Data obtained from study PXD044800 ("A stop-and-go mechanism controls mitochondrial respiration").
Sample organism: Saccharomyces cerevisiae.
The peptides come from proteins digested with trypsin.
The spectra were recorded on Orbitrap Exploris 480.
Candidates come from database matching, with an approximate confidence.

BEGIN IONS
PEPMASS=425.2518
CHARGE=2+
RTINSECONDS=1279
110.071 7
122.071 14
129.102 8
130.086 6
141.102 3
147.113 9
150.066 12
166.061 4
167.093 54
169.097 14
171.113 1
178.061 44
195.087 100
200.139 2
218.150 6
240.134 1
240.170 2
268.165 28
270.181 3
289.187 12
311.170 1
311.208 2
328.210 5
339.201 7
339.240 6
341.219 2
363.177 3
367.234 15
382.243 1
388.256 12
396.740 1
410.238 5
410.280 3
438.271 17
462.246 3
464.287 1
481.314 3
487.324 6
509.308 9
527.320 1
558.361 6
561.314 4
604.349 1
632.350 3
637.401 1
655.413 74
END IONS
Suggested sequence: GHPAVVAAK - very strong
PTMs: none
Molecular formula: C38H64N12O10
Theoretical neutral mass: 848.4868 Da
Precursor error: +2.6 ppm
Cleavages seen: 8 of 8
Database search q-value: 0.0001
Source protein: Mitochondrial 2-oxodicarboxylate carrier 1 (ODC1, Q03028)
Measured neutral mass: 848.489 Da
Stretches of unproven order: none
Annotation: 195.087 b2, 655.413 y7, 167.093 a2, 268.165 internal PAV, 438.271 internal PAVVA, 367.234 internal PAVV, 169.097 internal PA, 289.187 y3, 388.256 y4, 147.113 y1, 509.308 internal PAVVAA, 129.102 y1-H2O, 110.071 H immonium, 218.150 y2, 487.324 y5, 130.086 y1-NH3, 558.361 y6, 328.210 y7^2+, 561.314 b6, 462.246 b5, 632.350 b7, 270.181 internal AVV, 141.102 internal PA-CO, 363.177 b4, 341.219 internal AVVA, 200.139 y2-H2O, 396.740 y8^2+, 171.113 internal AV